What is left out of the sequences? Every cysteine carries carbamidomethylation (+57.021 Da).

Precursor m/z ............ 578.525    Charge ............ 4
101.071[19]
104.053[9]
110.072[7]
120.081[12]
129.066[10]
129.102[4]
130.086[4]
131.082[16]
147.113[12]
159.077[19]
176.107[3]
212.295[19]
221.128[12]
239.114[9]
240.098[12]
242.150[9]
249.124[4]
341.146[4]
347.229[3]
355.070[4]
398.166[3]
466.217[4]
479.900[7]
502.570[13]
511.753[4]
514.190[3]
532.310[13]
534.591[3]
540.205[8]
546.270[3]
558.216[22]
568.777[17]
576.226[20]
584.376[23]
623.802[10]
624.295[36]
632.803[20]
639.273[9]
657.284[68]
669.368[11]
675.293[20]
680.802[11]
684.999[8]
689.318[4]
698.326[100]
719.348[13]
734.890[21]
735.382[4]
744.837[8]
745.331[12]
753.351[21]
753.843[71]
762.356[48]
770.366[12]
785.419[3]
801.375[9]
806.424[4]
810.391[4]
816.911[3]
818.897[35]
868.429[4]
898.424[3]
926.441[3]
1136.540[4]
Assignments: {"101.071": "imm(Q)", "104.053": "imm(M)", "110.072": "imm(H)", "129.102": "y1-H2O", "130.086": "y1-NH3", "131.082": "a2", "147.113": "y1", "159.077": "b2", "242.150": "int LQ", "347.229": "y3", "511.753": "y9++", "532.310": "y5", "546.270": "y14+++", "558.216": "b7-H2O", "568.777": "y10++", "576.226": "b7", "623.802": "y11-H2O++", "624.295": "y11-NH3++", "632.803": "y11++", "657.284": "b8-H2O", "669.368": "y6", "675.293": "b8", "689.318": "y12-H2O++", "698.326": "y12++", "753.351": "y13-H2O++", "753.843": "y13-NH3++", "762.356": "y13++", "770.366": "b9-H2O", "806.424": "y7", "810.391": "y14-NH3++", "818.897": "y14++", "868.429": "y15++", "898.424": "b10-H2O", "1136.540": "y10"}
Interpretation: TGTGGSDVLQMQNSEHHGQSIK
Assignment confidence: 99%
Mods: none
Monoisotopic mass: 2310.0659 Da
Share of listed intensity explained: 72%
Backbone bonds with an ion: 13 of 21
Stretches of unproven order: T1-G2, T3-D7, S14-E15, G18-Q19, S20-I21

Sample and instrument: Sample origin: Homo sapiens. The sample: strain: U2OS; material: cells; method: Q Exactive HF; fraction: F3. Digestion was done with trypsin. Which fragmentation method? HCD.